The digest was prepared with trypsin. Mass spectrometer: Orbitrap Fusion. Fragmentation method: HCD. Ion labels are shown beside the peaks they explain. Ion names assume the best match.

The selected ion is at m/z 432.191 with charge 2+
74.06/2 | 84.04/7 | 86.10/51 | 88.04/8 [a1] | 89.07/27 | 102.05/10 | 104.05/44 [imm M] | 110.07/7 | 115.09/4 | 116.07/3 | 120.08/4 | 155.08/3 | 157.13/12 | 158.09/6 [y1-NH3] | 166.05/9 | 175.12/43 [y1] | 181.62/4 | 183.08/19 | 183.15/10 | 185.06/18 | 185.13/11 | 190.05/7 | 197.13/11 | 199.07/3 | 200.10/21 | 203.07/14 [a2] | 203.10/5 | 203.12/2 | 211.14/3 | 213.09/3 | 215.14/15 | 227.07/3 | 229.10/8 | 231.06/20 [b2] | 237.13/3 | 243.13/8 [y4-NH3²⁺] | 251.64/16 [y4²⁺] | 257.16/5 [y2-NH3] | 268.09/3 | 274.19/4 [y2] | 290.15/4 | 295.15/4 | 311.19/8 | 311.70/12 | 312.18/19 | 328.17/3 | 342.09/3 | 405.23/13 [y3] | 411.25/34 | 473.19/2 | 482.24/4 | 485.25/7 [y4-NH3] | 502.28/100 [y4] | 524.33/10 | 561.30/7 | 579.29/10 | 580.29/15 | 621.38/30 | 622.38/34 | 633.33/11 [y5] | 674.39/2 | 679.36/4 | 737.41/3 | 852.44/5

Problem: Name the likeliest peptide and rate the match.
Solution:
  DDMPMVR | 0.95

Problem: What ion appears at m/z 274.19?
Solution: The peak at m/z 274.19 is the ion y2, which here means the last 2 residues (VR), charge 1+.

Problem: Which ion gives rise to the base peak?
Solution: m/z 502.28 is identified as y4, representing the last 4 residues (PMVR), charge 1+.